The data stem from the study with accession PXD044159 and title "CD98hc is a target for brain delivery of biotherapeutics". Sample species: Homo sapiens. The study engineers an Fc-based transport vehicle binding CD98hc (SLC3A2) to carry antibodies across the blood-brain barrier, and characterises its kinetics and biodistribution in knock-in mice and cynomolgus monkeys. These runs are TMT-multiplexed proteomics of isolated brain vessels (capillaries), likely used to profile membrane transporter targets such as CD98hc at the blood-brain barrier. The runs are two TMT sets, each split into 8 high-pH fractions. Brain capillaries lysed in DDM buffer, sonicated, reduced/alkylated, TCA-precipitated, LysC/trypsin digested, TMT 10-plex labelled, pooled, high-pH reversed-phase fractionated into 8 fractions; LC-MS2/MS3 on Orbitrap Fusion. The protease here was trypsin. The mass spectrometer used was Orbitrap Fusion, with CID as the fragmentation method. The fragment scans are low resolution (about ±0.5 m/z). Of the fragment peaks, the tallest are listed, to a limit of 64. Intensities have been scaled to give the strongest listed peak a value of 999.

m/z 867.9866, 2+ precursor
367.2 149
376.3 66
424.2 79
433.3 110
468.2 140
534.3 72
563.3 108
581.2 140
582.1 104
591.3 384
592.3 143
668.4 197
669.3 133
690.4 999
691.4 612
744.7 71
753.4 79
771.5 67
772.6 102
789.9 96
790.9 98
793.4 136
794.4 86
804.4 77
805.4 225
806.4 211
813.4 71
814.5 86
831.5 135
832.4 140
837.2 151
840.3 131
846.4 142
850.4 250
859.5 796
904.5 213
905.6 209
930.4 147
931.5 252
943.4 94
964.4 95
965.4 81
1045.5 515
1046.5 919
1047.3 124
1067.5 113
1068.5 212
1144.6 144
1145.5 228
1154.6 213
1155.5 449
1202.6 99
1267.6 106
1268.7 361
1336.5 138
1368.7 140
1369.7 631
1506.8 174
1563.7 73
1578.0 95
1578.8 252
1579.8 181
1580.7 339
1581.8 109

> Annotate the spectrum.
376.3 (y(1) +K(tmt)); 433.3 (y(2) +G); 534.3 (y(3) +T); 591.3 (y(4) +G); 690.4 (y(5) +V); 805.4 (y(6) +D); 904.5 (y(7) +V); 1067.5 (y(8) +Y); 1154.6 (y(9) +S); 1267.6 (y(10) +L); 1368.7 (y(11) +T); 367.2 (b(1) +(tmt)-H); 468.2 (b(2) +T); 581.2 (b(3) +L); 668.4 (b(4) +S); 831.5 (b(5) +Y); 930.4 (b(6) +V); 1045.5 (b(7) +D); 1144.6 (b(8) +V); 563.3 (b(3)-18); 813.4 (b(5)-18); 859.5 (prec-18^2); 592.3 (y(4) iso1)

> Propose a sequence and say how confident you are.
(tmt)-HTLSYVDVGTGK(tmt) (confidence 0.90)

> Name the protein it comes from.
Succinate dehydrogenase [ubiquinone] flavoprotein subunit, mitochondrial (SDHA, P31040), residues 625 to 636.

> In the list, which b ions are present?
b1, b2, b3, b4, b5, b6, b7 and b8.